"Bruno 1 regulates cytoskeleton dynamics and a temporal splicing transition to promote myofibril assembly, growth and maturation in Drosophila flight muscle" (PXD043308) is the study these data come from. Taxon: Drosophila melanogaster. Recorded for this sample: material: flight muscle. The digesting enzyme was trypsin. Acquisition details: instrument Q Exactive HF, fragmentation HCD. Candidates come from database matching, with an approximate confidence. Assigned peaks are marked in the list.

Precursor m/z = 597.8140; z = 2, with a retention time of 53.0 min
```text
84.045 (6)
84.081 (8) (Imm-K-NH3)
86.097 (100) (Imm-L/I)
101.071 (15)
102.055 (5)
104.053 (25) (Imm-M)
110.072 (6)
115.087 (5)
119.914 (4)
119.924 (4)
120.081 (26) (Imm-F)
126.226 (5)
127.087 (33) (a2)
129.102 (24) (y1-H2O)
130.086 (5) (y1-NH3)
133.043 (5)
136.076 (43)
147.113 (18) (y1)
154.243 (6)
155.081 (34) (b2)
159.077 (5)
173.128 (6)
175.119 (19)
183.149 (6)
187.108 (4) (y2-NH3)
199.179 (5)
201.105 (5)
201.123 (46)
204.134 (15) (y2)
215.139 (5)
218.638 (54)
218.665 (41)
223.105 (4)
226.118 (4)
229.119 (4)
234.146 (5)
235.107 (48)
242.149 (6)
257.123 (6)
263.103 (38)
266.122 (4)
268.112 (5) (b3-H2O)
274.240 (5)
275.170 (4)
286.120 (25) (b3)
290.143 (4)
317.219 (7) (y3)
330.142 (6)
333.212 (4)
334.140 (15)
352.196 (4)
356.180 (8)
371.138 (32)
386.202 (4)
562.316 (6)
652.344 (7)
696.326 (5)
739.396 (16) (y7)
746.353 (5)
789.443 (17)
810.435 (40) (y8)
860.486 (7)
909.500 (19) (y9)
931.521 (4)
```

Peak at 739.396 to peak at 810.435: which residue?
They sit 71.039 apart, and that matches alanine (A) (residue mass 71.037).

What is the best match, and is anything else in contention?
1) GPMVASTSFLGK - 0.99

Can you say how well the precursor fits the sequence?
The error is +1.7 ppm relative to the theoretical m/z of 597.8130.

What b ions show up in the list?
b2 and b3.